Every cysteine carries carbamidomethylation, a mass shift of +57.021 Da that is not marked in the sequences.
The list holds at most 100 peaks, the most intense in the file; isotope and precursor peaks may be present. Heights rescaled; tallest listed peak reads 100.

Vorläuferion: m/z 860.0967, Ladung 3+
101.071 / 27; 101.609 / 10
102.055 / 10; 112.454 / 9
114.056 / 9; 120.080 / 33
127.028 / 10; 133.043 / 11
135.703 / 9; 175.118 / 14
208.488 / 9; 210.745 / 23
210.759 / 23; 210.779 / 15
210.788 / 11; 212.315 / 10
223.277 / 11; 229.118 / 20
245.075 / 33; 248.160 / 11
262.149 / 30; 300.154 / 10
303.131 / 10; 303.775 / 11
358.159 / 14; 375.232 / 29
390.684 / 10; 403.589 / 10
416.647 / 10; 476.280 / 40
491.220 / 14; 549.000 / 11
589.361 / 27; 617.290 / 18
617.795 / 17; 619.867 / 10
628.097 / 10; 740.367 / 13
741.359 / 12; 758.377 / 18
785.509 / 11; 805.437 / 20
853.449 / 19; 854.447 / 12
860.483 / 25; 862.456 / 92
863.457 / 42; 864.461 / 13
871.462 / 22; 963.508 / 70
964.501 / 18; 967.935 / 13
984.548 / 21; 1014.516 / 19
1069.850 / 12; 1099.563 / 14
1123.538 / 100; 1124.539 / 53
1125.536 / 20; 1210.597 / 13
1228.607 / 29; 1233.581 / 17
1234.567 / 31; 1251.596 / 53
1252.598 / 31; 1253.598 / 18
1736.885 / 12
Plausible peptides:
#1 FGQGTGPILLDEVQCTGSELTLSR, almost certain
Molecular formula: C110H180N30O39S | Calculated monoisotopic mass: 2577.2745 Da | Matched intensity: 75% | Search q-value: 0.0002 | Precursor neutral mass: 2577.268 Da
What each peak is: 175.118 y1+, 262.149 y2+, 375.232 y3+, 476.280 y4+, 589.361 y5+, 805.437 y7+, 862.456 y8+, 963.508 y9+, 1123.538 y10+, 1251.596 y11+, 740.367 y13++, 491.220 b5+, 758.377 b8+, 871.462 b9+, 984.548 b10+, 1099.563 b11+, 1228.607 b12+, 1233.581 y11-H2O+, 1234.567 y11-NH3+, 617.290 y11-H2O++, 741.359 b8-NH3+, 853.449 b9-H2O+, 1210.597 b12-H2O+, 229.118 internal LD, 245.075 internal DE, 358.159 internal LDE, 101.071 Imm-Q, 102.055 Imm-E, 120.080 Imm-F, 133.043 Imm-C(cam), 617.795 y11-H2O++ 13C, 854.447 b9-H2O+ 13C, 863.457 y8+ 13C, 864.461 y8+ 13C2, 1124.539 y10+ 13C, 1125.536 y10+ 13C2, 1252.598 y11+ 13C, 1253.598 y11+ 13C2

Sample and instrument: This one is from Actinia fragacea. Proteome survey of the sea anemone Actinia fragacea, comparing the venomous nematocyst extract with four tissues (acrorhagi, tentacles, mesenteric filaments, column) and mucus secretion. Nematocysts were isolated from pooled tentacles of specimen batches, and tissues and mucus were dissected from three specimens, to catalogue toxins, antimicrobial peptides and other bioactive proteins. Sample details: extract: SDT buffer protein extract, trypsin digest. The protease here was trypsin. Instrument of acquisition: Q Exactive HF.